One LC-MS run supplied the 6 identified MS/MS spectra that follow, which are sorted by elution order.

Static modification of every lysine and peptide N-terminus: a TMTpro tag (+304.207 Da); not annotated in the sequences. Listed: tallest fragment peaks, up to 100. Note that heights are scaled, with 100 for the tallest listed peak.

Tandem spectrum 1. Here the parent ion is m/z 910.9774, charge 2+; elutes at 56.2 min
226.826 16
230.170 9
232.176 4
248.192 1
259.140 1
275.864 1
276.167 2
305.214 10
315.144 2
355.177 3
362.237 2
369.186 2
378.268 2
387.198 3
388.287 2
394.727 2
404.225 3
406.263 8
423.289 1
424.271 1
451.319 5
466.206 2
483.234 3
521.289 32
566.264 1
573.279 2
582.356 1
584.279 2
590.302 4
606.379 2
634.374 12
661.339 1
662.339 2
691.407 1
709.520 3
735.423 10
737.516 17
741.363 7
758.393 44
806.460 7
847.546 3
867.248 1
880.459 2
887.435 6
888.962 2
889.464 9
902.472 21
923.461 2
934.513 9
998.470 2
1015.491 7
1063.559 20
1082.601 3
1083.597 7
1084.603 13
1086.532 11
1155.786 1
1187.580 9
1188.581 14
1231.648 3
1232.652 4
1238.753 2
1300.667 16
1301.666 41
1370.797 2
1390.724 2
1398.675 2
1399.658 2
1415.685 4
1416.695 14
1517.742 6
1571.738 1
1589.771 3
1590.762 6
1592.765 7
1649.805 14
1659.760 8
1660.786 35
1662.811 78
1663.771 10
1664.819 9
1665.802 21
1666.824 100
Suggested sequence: TDLTAQEPAWQTR (99%)
Molecular formula: C73[13C]7H126N20[15N]2O26 | Intensity explained: 36%
Labelled peaks:
276.167  y2+
404.225  y3+
590.302  y4+
661.339  y5+
758.393  y6+
887.435  y7+
1015.491  y8+
1086.532  y9+
1187.580  y10+
1300.667  y11+
1415.685  y12+
406.263  b1+
521.289  b2+
634.374  b3+
735.423  b4+
806.460  b5+
934.513  b6+
1063.559  b7+
1231.648  b9+
259.140  y2-NH3+
387.198  y3-NH3+
573.279  y4-NH3+
741.363  y6-NH3+
998.470  y8-NH3+
1398.675  y12-NH3+
378.268  a1+
606.379  a3+
902.472  p-NH3++
355.177  internal PAW
483.234  internal PAWQ
584.279  internal PAWQT
305.214  intact tag
1232.652  b9+ isotope

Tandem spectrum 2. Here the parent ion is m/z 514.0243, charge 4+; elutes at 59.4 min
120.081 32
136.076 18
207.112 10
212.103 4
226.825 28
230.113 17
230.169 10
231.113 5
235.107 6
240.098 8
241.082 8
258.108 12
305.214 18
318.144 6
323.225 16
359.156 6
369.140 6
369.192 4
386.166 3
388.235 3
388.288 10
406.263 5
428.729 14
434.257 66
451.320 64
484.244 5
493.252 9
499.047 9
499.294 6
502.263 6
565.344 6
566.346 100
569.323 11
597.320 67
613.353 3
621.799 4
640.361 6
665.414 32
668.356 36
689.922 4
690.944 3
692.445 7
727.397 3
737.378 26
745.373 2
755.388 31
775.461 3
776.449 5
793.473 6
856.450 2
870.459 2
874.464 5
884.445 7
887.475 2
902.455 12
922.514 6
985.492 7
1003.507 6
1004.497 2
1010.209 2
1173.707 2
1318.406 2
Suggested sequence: EYASFTQEQVDK (99%)
Molecular formula: C79[13C]14H143N17[15N]4O30 | Intensity explained: 78%
Labelled peaks:
451.320  y1+
566.346  y2+
665.414  y3+
793.473  y4+
922.514  y5+
434.257  b1+
597.320  b2+
668.356  b3+
755.388  b4+
902.455  b5+
1003.507  b6+
775.461  y4-H2O+
776.449  y4-NH3+
388.235  y4-H2O++
737.378  b4-H2O+
884.445  b5-H2O+
985.492  b6-H2O+
406.263  a1+
569.323  a2+
640.361  a3+
727.397  a4+
874.464  a5+
207.112  internal YA-CO
212.103  internal TQ-H2O
230.113  internal TQ
235.107  internal YA
240.098  internal QE-H2O
258.108  internal QE
359.156  internal TQE
386.166  internal QEQ
120.081  imm(F)
136.076  imm(Y)
305.214  intact tag

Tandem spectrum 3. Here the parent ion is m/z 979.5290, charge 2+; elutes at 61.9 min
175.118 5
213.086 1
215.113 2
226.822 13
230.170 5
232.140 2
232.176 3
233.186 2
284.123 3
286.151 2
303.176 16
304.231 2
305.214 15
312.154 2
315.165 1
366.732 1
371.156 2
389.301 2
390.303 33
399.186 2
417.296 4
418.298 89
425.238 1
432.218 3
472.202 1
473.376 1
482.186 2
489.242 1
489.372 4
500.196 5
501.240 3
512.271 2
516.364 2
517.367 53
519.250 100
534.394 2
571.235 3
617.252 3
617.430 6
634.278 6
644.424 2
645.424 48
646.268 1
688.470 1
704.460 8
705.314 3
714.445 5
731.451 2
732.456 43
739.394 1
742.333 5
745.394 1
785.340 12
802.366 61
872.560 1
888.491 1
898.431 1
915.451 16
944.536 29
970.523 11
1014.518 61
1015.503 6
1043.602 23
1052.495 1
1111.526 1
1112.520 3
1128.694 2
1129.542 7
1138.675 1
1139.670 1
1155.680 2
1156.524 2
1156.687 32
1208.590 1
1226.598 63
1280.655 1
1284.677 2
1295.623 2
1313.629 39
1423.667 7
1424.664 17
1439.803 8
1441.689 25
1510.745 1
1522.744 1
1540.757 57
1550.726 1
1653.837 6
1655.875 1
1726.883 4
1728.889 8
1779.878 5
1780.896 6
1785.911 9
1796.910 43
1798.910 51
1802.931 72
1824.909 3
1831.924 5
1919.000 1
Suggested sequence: IVQSPDVIPADSEAGR (99%)
Molecular formula: C78[13C]7H141N21[15N]2O29 | Intensity explained: 77%
Labelled peaks:
175.118  y1+
232.140  y2+
303.176  y3+
432.218  y4+
519.250  y5+
634.278  y6+
705.314  y7+
802.366  y8+
915.451  y9+
1014.518  y10+
1129.542  y11+
1226.598  y12+
1313.629  y13+
1441.689  y14+
1540.757  y15+
418.298  b1+
517.367  b2+
645.424  b3+
732.456  b4+
944.536  b6+
1043.602  b7+
1156.687  b8+
1439.803  b11+
1655.875  b13+
215.113  y2-NH3+
286.151  y3-NH3+
501.240  y5-H2O+
617.252  y6-NH3+
785.340  y8-NH3+
898.431  y9-NH3+
1111.526  y11-H2O+
1112.520  y11-NH3+
1208.590  y12-H2O+
1295.623  y13-H2O+
1423.667  y14-H2O+
1424.664  y14-NH3+
1522.744  y15-H2O+
714.445  b4-H2O+
1138.675  b8-H2O+
1139.670  b8-NH3+
390.303  a1+
489.372  a2+
617.430  a3+
704.460  a4+
1128.694  a8+
970.523  p-H2O++
213.086  internal PD
284.123  internal PAD
312.154  internal PDV
315.165  internal VQS
371.156  internal PADS
399.186  internal SPDV
425.238  internal PDVI
500.196  internal PADSE
571.235  internal PADSEA
305.214  intact tag

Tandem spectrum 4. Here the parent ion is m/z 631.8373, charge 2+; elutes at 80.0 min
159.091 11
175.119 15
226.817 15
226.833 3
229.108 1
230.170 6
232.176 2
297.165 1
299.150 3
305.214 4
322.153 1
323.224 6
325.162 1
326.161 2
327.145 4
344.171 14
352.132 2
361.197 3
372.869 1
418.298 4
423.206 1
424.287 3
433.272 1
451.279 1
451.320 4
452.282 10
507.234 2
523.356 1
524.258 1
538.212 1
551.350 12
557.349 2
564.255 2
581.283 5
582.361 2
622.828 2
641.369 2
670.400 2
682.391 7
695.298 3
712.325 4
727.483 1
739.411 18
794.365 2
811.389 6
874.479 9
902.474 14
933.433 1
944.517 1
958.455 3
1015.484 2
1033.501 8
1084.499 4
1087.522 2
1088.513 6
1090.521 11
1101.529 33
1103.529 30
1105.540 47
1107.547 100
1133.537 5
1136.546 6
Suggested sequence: FVMGYWR (99%)
Molecular formula: C55[13C]7H88N12[15N]2O12S | Intensity explained: 32%
Labelled peaks:
175.119  y1+
361.197  y2+
524.258  y3+
581.283  y4+
712.325  y5+
811.389  y6+
452.282  b1+
551.350  b2+
682.391  b3+
739.411  b4+
902.474  b5+
344.171  y2-NH3+
507.234  y3-NH3+
564.255  y4-NH3+
695.298  y5-NH3+
794.365  y6-NH3+
424.287  a1+
523.356  a2+
874.479  a5+
622.828  p-H2O++
352.132  internal MGY
538.212  internal MGYW
159.091  imm(W)
305.214  intact tag

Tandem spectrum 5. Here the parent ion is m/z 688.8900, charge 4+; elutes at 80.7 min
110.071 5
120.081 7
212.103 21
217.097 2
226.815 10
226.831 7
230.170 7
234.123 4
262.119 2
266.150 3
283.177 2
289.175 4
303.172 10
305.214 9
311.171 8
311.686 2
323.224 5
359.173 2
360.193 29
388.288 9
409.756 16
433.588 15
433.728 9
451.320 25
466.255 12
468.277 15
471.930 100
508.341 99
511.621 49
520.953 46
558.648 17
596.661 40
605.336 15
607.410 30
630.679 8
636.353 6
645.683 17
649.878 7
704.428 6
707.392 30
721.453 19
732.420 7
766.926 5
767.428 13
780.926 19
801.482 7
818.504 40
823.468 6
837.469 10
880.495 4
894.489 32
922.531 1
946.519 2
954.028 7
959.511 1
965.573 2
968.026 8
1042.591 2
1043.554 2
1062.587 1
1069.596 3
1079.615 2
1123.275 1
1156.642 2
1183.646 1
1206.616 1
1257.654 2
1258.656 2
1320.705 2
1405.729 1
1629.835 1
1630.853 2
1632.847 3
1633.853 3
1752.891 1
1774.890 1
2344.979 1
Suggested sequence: YHNFKDFINFPNVGK (99%)
Molecular formula: C112[13C]21H197N25[15N]6O31 | Intensity explained: 78%
Labelled peaks:
451.320  y1+
508.341  y2+
607.410  y3+
721.453  y4+
818.504  y5+
409.756  y5++
965.573  y6+
1079.615  y7+
468.277  b1+
605.336  b2+
303.172  b2++
360.193  b3++
433.728  b4++
649.878  b5++
433.588  b5+++
707.392  b6++
471.930  b6+++
780.926  b7++
520.953  b7+++
837.469  b8++
558.648  b8+++
894.489  b9++
596.661  b9+++
968.026  b10++
645.683  b10+++
704.428  y4-NH3+
801.482  y5-NH3+
1062.587  y7-NH3+
959.511  b10-NH3++
212.103  internal PN
234.123  internal NF-CO
262.119  internal NF
311.171  internal PNV
359.173  internal NFP
110.071  imm(H)
120.081  imm(F)
305.214  intact tag

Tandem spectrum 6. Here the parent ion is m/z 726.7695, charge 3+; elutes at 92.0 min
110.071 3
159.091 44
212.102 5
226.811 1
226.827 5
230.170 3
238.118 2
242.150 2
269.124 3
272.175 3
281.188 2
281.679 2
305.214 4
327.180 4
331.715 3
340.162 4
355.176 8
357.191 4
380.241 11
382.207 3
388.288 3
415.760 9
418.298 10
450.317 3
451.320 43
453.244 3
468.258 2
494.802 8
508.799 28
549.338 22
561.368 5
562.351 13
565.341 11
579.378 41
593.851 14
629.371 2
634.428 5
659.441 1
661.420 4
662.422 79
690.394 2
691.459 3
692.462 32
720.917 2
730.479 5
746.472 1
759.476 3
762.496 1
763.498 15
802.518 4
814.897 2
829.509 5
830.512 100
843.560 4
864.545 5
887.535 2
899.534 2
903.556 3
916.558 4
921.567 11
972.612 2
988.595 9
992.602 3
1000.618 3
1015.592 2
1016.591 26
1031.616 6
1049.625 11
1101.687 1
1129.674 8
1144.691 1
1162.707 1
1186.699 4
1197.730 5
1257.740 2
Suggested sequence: LMLPAWLGAGTALQK (99%)
Molecular formula: C89[13C]14H170N20[15N]4O24S | Intensity explained: 75%
Labelled peaks:
451.320  y1+
579.378  y2+
692.462  y3+
763.498  y4+
864.545  y5+
921.567  y6+
992.602  y7+
1049.625  y8+
1162.707  y9+
418.298  b1+
549.338  b2+
662.422  b3+
759.476  b4+
830.512  b5+
1016.591  b6+
1129.674  b7+
1186.699  b8+
1257.740  b9+
561.368  y2-H2O+
562.351  y2-NH3+
281.679  y2-NH3++
746.472  y4-NH3+
903.556  y6-H2O+
1031.616  y8-H2O+
1144.691  y9-H2O+
634.428  a3+
802.518  a5+
988.595  a6+
1101.687  a7+
242.150  internal LQ
355.176  internal PAW
357.191  internal WLG
468.258  internal LPAW
159.091  imm(W)
305.214  intact tag

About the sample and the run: The peptides come from proteins digested with trypsin. The data come from Orbitrap Fusion Lumos.